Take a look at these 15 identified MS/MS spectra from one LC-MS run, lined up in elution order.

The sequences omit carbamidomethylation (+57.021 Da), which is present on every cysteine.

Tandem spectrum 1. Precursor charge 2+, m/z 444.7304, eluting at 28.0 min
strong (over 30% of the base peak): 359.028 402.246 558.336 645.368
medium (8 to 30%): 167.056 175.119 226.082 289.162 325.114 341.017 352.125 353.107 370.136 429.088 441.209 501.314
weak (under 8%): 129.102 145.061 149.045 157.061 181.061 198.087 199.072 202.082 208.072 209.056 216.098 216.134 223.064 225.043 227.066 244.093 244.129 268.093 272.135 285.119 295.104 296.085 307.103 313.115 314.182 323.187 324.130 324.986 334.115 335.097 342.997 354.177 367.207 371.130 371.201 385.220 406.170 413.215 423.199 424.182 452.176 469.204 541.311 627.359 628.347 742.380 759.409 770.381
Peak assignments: 175.12 (y1), 289.16 (y2), 402.25 (y3), 501.31 (y4), 558.34 (y5), 645.37 (y6), 323.19 (y6^2), 759.41 (y7), 244.09 (b2), 272.14 (y2-17), 385.22 (y3-17), 541.31 (y5-17), 627.36 (y6-18), 628.35 (y6-17), 314.18 (y6-18^2), 742.38 (y7-17), 371.20 (y7-18^2), 226.08 (b2-18), 227.07 (b2-17), 313.12 (b3-18), 370.14 (b4-18), 469.20 (b5-18), 216.10 (a2), 145.06 (int(SG)), 202.08 (int(NS)), 244.13 (int(SGV))
Putative peptide: ENSGVLNR (99%)
Precursor neutral mass: 887.446 Da

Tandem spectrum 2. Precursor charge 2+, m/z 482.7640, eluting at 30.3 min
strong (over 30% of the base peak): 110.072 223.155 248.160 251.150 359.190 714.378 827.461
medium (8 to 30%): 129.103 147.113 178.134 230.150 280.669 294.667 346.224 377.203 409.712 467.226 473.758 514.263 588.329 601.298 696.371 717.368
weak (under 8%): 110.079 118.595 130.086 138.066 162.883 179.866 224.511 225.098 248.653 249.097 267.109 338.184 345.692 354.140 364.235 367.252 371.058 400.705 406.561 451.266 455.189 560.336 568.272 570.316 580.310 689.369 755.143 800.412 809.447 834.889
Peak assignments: 147.11 (y1), 248.16 (y2), 377.20 (y3), 514.26 (y4), 601.30 (y5), 714.38 (y6), 827.46 (y7), 251.15 (b2), 364.24 (b3), 451.27 (b4), 588.33 (b5), 294.67 (b5^2), 717.37 (b6), 359.19 (b6^2), 409.71 (b7^2), 129.10 (y1-18), 130.09 (y1-17), 230.15 (y2-18), 696.37 (y6-18), 809.45 (y7-18), 346.22 (b3-18), 570.32 (b5-18), 800.41 (b7-18), 400.71 (b7-18^2), 223.16 (a2), 689.37 (a6), 473.76 (precursor-18^2), 225.10 (int(SH)), 249.10 (int(HE-18)), 267.11 (int(HE)), 338.18 (int(LSH)), 354.14 (int(SHE)), 455.19 (int(SHET)), 467.23 (int(LSHE)), 110.07 (H immonium)
Putative peptide: HLLSHETK (99%)
Precursor neutral mass: 963.513 Da

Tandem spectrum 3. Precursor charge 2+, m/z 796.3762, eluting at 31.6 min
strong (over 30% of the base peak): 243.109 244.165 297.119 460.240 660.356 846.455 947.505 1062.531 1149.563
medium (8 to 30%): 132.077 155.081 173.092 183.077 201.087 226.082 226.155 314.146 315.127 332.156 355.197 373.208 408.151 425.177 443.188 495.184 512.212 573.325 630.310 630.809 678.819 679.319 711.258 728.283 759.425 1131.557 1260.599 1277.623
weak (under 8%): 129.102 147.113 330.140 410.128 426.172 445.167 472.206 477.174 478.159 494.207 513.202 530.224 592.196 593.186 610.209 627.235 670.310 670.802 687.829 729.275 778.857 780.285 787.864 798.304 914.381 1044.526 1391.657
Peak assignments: 147.11 (y1), 244.17 (y2), 373.21 (y3), 460.24 (y4), 573.33 (y5), 660.36 (y6), 759.43 (y7), 846.46 (y8), 947.51 (y9), 1062.53 (y10), 1149.56 (y11), 1277.62 (y12), 1391.66 (y13), 201.09 (b2), 315.13 (b3), 443.19 (b4), 530.22 (b5), 129.10 (y1-18), 226.16 (y2-18), 355.20 (y3-18), 1044.53 (y10-18), 1131.56 (y11-18), 1260.60 (y12-17), 630.31 (y12-18^2), 687.83 (y13-17^2), 183.08 (b2-18), 297.12 (b3-18), 425.18 (b4-18), 512.21 (b5-18), 627.24 (b6-18), 728.28 (b7-18), 729.28 (b7-17), 914.38 (b9-18), 173.09 (a2), 787.86 (precursor-17^2), 243.11 (int(NQ)), 314.15 (int(ANQ)), 330.14 (int(NQS)), 445.17 (int(NQSD)), 630.81 (y12-18^2+i)
Putative peptide: EANQSDTSVSLSEPK (99%)
Precursor neutral mass: 1590.738 Da

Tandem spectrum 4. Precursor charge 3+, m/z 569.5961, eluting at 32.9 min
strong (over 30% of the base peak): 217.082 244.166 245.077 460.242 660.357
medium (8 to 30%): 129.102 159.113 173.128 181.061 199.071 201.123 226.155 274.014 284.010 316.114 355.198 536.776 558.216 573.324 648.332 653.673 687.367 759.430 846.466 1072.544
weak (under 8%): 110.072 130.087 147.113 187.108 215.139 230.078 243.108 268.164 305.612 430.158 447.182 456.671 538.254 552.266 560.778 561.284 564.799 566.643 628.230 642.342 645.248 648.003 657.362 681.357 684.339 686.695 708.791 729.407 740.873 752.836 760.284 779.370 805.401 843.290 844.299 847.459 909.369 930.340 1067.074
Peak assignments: 147.11 (y1), 244.17 (y2), 187.11 (y3^2), 460.24 (y4), 573.32 (y5), 660.36 (y6), 759.43 (y7), 245.08 (b2), 316.11 (b3), 430.16 (b4), 558.22 (b5), 645.25 (b6), 129.10 (y1-18), 130.09 (y1-17), 226.16 (y2-18), 355.20 (y3-18), 642.34 (y6-18), 844.30 (b8-17), 930.34 (b9-18), 217.08 (a2), 173.13 (int(SL-28)), 201.12 (int(SL)), 243.11 (int(NQ))
Putative peptide: DEANQSDTSVSLSEPK (99%)
Precursor neutral mass: 1705.766 Da

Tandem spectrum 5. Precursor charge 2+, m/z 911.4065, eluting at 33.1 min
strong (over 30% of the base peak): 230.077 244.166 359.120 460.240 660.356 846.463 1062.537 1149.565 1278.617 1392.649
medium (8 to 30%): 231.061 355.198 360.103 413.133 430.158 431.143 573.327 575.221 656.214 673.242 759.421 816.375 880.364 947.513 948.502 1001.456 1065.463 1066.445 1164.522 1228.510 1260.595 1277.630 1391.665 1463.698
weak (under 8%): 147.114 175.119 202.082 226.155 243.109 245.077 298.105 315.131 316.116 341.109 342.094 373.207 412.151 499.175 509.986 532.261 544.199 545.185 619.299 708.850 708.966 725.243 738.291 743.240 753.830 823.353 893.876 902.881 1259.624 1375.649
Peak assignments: 147.11 (y1), 244.17 (y2), 373.21 (y3), 460.24 (y4), 573.33 (y5), 660.36 (y6), 759.42 (y7), 846.46 (y8), 947.51 (y9), 1062.54 (y10), 1149.57 (y11), 1277.63 (y12), 1392.65 (y13), 1463.70 (y14), 230.08 (b2), 359.12 (b3), 430.16 (b4), 545.19 (b5), 673.24 (b6), 226.16 (y2-18), 355.20 (y3-18), 1259.62 (y12-18), 1260.60 (y12-17), 341.11 (b3-18), 342.09 (b3-17), 412.15 (b4-18), 413.13 (b4-17), 656.21 (b6-17), 743.24 (b7-17), 202.08 (a2), 902.88 (precursor-17^2), 245.08 (int(DE)), 298.11 (int(DEA-18)), 315.13 (int(AN(+0.98)Q)), 316.12 (int(DEA)), 431.14 (int(DEAN(+0.98)))
Putative peptide: NDEAN(+0.98)QSDTSVSLSEPK (90%) / NDEANQ(+0.98)SDTSVSLSEPK (10%)
The fragments leave the site open.
Precursor neutral mass: 1820.798 Da

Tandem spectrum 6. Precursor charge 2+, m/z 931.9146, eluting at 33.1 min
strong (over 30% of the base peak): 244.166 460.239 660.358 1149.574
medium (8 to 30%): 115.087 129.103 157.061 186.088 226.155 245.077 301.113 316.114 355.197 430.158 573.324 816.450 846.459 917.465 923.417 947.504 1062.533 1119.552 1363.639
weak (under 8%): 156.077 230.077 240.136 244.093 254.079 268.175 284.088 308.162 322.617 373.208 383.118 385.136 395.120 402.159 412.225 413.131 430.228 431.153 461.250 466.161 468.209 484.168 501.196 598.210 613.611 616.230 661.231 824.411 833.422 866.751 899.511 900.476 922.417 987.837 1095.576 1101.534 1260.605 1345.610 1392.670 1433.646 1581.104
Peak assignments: 244.17 (y2), 373.21 (y3), 460.24 (y4), 573.32 (y5), 660.36 (y6), 846.46 (y8), 947.50 (y9), 1062.53 (y10), 1149.57 (y11), 157.06 (b1), 129.10 (y1-18), 226.16 (y2-18), 355.20 (y3-18), 1260.61 (y12-17), 254.08 (b2-18), 383.12 (b3-18), 244.09 (a2), 186.09 (int(AN)), 245.08 (int(DE)), 316.11 (int(DEA)), 430.16 (int(DEAN))
Putative peptide: (+42.01)-NDEANQSDTSVSLSEPK (99%)
Precursor neutral mass: 1861.815 Da

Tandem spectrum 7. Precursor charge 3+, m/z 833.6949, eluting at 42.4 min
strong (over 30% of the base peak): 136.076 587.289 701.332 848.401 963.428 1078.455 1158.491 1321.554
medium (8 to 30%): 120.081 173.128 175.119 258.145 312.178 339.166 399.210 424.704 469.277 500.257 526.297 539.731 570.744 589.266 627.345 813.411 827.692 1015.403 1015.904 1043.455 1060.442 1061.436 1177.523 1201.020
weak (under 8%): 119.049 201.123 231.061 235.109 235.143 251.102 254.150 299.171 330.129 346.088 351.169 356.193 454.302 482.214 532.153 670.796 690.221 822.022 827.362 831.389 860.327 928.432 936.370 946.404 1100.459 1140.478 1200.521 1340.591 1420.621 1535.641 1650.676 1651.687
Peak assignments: 175.12 (y1), 312.18 (y2), 399.21 (y3), 500.26 (y4), 587.29 (y5), 701.33 (y6), 351.17 (y6^2), 848.40 (y7), 424.70 (y7^2), 963.43 (y8), 482.21 (y8^2), 1078.46 (y9), 539.73 (y9^2), 1177.52 (y10), 589.27 (y10^2), 1340.59 (y11), 670.80 (y11^2), 936.37 (y16^2), 1015.40 (y18^2), 1100.46 (y20^2), 1200.52 (y22^2), 946.40 (y8-17), 1060.44 (y9-18), 1061.44 (y9-17), 339.17 (b4-18), 827.69 (precursor-18^3), 173.13 (int(SL-28)), 201.12 (int(SL)), 231.06 (int(DD)), 258.15 (int(SLG)), 330.13 (int(VDD)), 346.09 (int(DDD)), 120.08 (F immonium), 136.08 (Y immonium), 1015.90 (y18^2+i), 1201.02 (y22^2+i)
Putative peptide: (+42.01)-GSLGLGTGEDDDYVDDFNSTSHR (90%)
Precursor neutral mass: 2498.063 Da

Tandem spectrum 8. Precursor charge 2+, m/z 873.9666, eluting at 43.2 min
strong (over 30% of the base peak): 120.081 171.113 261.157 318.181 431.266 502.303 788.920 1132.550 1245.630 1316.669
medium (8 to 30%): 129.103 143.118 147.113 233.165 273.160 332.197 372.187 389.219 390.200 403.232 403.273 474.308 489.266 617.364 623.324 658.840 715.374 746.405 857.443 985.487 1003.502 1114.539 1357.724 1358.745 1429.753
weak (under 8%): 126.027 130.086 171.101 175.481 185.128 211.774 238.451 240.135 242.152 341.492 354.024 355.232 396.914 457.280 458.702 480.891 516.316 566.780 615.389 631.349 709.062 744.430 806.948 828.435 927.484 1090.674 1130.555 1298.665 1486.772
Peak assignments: 147.11 (y1), 261.16 (y2), 390.20 (y3), 489.27 (y4), 617.36 (y5), 746.41 (y6), 1003.50 (y8), 1132.55 (y9), 566.78 (y9^2), 1245.63 (y10), 623.32 (y10^2), 1316.67 (y11), 658.84 (y11^2), 1429.75 (y12), 715.37 (y12^2), 788.92 (y13^2), 171.11 (b2), 318.18 (b3), 431.27 (b4), 502.30 (b5), 615.39 (b6), 744.43 (b7), 1357.72 (b12), 1486.77 (b13), 129.10 (y1-18), 130.09 (y1-17), 372.19 (y3-18), 857.44 (y7-17), 985.49 (y8-18), 1114.54 (y9-18), 1298.67 (y11-18), 143.12 (a2), 403.27 (a4), 474.31 (a5), 185.13 (int(LA)), 332.20 (int(FLA)), 120.08 (F immonium)
Putative peptide: AVFLALEEQEKVENK (99%)
Precursor neutral mass: 1745.919 Da

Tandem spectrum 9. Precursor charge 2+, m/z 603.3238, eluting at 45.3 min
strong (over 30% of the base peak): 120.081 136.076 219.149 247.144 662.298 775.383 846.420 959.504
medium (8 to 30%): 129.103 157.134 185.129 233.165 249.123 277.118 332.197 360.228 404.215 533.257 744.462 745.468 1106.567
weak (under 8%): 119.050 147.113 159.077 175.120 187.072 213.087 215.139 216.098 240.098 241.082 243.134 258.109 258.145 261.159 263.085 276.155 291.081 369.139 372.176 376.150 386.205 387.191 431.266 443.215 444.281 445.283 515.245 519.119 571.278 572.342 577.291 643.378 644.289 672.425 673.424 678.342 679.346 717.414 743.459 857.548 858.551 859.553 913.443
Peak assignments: 147.11 (y1), 276.16 (y2), 404.22 (y3), 533.26 (y4), 662.30 (y5), 775.38 (y6), 846.42 (y7), 959.50 (y8), 1106.57 (y9), 247.14 (b2), 360.23 (b3), 431.27 (b4), 129.10 (y1-18), 258.15 (y2-18), 386.21 (y3-18), 387.19 (y3-17), 515.25 (y4-18), 644.29 (y5-18), 219.15 (a2), 157.13 (int(LA-28)), 185.13 (int(LA)), 215.14 (int(LE-28)), 233.17 (int(FL-28)), 240.10 (int(EQ-18)), 243.13 (int(LE)), 258.11 (int(EQ)), 261.16 (int(FL)), 332.20 (int(FLA)), 372.18 (int(LEE)), 443.22 (int(ALEE)), 445.28 (int(FLAL)), 120.08 (F immonium)
Putative peptide: VFLALEEQEK (99%)
Precursor neutral mass: 1204.633 Da

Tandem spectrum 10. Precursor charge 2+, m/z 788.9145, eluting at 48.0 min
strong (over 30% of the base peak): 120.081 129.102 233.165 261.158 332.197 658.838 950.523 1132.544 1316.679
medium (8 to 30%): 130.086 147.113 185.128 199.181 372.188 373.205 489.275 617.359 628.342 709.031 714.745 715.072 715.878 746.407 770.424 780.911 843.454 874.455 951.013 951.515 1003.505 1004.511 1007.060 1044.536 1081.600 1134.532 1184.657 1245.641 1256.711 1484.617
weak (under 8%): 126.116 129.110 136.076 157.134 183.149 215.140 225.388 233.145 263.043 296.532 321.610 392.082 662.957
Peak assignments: 147.11 (y1), 489.28 (y4), 617.36 (y5), 746.41 (y6), 874.46 (y7), 1003.51 (y8), 1132.54 (y9), 1245.64 (y10), 261.16 (b2), 332.20 (b3), 1316.68 (b11), 658.84 (b11^2), 129.10 (y1-18), 130.09 (y1-17), 372.19 (y3-18), 233.17 (a2), 157.13 (int(LA-28)), 185.13 (int(LA)), 120.08 (F immonium), 1004.51 (y8+i)
Putative peptide: FLALEEQEKVENK (99%)
Precursor neutral mass: 1575.814 Da

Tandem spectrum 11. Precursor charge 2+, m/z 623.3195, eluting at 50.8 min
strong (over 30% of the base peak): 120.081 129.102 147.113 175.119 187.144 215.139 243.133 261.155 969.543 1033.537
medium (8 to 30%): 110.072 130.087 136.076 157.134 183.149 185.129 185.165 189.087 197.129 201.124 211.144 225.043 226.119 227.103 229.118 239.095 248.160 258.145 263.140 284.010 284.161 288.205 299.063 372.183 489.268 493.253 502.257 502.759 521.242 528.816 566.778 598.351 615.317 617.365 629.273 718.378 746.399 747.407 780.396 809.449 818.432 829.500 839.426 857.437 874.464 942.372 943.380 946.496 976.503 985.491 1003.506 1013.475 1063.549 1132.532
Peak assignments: 147.11 (y1), 261.16 (y2), 489.27 (y4), 617.37 (y5), 746.40 (y6), 874.46 (y7), 1003.51 (y8), 502.26 (y8^2), 1132.53 (y9), 566.78 (y9^2), 243.13 (b2), 372.18 (b3), 629.27 (b5), 985.49 (b8), 493.25 (b8^2), 129.10 (y1-18), 130.09 (y1-17), 857.44 (y7-17), 839.43 (b7-17), 215.14 (a2)
Putative peptide: LEEQEKVENK (99%)
Precursor neutral mass: 1244.624 Da

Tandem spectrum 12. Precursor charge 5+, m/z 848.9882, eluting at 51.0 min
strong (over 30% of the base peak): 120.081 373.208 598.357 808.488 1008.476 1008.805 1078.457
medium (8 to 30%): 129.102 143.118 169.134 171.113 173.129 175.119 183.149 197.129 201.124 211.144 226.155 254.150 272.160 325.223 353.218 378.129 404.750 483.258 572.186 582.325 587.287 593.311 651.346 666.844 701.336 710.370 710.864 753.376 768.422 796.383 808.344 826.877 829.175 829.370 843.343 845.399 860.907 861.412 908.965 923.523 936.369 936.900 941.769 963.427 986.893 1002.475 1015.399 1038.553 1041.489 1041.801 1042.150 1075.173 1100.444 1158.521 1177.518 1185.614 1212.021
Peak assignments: 373.21 (y3), 598.36 (y5), 808.49 (y7), 404.75 (y7^2), 923.52 (y8), 1038.55 (y9), 1185.61 (y10), 593.31 (y10^2), 666.84 (y11^2), 710.37 (y12^2), 796.38 (y14^2), 860.91 (y15^2), 1212.02 (y21^2), 808.34 (y21^3), 1177.52 (b31^3), 129.10 (y1-18), 845.40 (precursor-18^5), 378.13 (int(FDD)), 572.19 (int(PDEDD)), 120.08 (F immonium), 861.41 (y15^2+i)
Putative peptide: (+42.01)-FLSNRTLDGKDKAGLCPDEDDMEGDSFFDDPIPKPEK (90%)
Precursor neutral mass: 4239.905 Da

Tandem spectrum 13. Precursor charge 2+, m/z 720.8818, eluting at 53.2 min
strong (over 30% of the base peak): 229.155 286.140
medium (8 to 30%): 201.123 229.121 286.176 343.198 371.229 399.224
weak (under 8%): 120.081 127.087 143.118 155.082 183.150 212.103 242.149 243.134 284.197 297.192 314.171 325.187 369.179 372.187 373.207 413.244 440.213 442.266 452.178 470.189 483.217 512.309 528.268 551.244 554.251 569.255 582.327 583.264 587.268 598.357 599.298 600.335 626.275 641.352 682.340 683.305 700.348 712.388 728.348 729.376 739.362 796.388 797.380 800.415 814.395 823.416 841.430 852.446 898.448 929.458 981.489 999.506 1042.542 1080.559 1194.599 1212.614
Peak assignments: 229.16 (y2), 286.18 (y3), 343.20 (y4), 442.27 (y5), 600.34 (y7), 729.38 (y8), 800.42 (y9), 929.46 (y10), 1042.54 (y11), 229.12 (b2), 286.14 (b3), 399.22 (b4), 512.31 (b5), 641.35 (b6), 712.39 (b7), 841.43 (b8), 898.45 (b9), 999.51 (b10), 1212.61 (b13), 325.19 (y4-18), 582.33 (y7-18), 823.42 (b8-18), 981.49 (b10-18), 1080.56 (b11-18), 1194.60 (b13-18), 201.12 (a2), 371.23 (a4), 127.09 (int(GP-28)), 155.08 (int(GP)), 212.10 (int(GGP)), 243.13 (int(IE)), 284.20 (int(LGI)), 314.17 (int(IEA))
Putative peptide: DLGIIEAEGTVGGPL (99%)
Precursor neutral mass: 1439.749 Da

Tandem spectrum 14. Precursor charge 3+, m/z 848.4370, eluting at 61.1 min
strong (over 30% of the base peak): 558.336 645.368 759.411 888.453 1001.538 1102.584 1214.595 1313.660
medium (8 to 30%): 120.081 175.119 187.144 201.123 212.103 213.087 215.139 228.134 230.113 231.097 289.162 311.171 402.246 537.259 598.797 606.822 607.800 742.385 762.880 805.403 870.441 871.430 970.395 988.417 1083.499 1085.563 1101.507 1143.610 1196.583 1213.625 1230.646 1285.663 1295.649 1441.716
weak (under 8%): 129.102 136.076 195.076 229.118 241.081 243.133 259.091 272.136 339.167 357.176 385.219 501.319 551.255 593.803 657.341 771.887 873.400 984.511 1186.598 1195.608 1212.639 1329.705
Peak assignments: 175.12 (y1), 289.16 (y2), 402.25 (y3), 501.32 (y4), 558.34 (y5), 645.37 (y6), 759.41 (y7), 888.45 (y8), 1001.54 (y9), 1102.58 (y10), 1230.65 (y11), 1329.71 (y12), 259.09 (b2), 873.40 (b7), 988.42 (b8), 1101.51 (b9), 551.26 (b9^2), 1214.60 (b10), 607.80 (b10^2), 1313.66 (b11), 1441.72 (b12), 771.89 (b13^2), 272.14 (y2-17), 385.22 (y3-17), 742.39 (y7-17), 870.44 (y8-18), 871.43 (y8-17), 984.51 (y9-17), 1085.56 (y10-17), 1212.64 (y11-18), 1213.63 (y11-17), 606.82 (y11-18^2), 241.08 (b2-18), 1083.50 (b9-18), 1196.58 (b10-18), 598.80 (b10-18^2), 1295.65 (b11-18), 762.88 (b13-18^2), 231.10 (a2), 1186.60 (a10), 1285.66 (a11), 187.14 (int(TL-28)), 201.12 (int(DL-28)), 212.10 (int(QT-18)), 215.14 (int(TL)), 228.13 (int(VQ)), 229.12 (int(DL)), 230.11 (int(QT)), 243.13 (int(EL)), 339.17 (int(LEN-18)), 357.18 (int(LEN))
Putative peptide: EEDTELRDLLVQTLENSGVLNR (99%)
Precursor neutral mass: 2542.289 Da

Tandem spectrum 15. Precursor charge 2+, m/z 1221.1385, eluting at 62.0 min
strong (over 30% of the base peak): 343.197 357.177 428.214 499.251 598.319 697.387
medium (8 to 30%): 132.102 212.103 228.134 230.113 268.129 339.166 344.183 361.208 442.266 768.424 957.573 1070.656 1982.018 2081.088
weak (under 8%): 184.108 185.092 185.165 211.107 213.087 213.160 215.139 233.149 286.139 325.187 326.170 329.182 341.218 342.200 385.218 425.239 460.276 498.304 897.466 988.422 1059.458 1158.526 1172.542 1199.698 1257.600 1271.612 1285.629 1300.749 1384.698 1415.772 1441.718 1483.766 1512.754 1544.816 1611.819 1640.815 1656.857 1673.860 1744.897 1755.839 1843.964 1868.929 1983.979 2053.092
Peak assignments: 132.10 (y1), 233.15 (y2), 361.21 (y3), 460.28 (y4), 957.57 (y8), 1070.66 (y9), 1199.70 (y10), 1300.75 (y11), 1415.77 (y12), 1544.82 (y13), 1673.86 (y14), 1744.90 (y15), 1843.96 (y16), 185.09 (b2), 286.14 (b3), 357.18 (b4), 428.21 (b5), 499.25 (b6), 598.32 (b7), 697.39 (b8), 768.42 (b9), 897.47 (b10), 1640.82 (b16), 1755.84 (b17), 1868.93 (b18), 1982.02 (b19), 2081.09 (b20), 215.14 (y2-18), 343.20 (y3-18), 344.18 (y3-17), 442.27 (y4-18), 268.13 (b3-18), 339.17 (b4-18), 329.18 (a4), 2053.09 (a20), 185.17 (int(LV-28)), 212.10 (int(QT-18)), 213.16 (int(LV)), 228.13 (int(VQ)), 230.11 (int(QT)), 341.22 (int(LVQ)), 342.20 (int(DLL)), 385.22 (int(LRD)), 498.30 (int(LRDL))
Putative peptide: (+42.01)-AATAAAVVAEEDTELRDLLVQTL (99%)
Precursor neutral mass: 2440.262 Da

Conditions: Organism of origin: Homo sapiens. The method of fragmentation was HCD.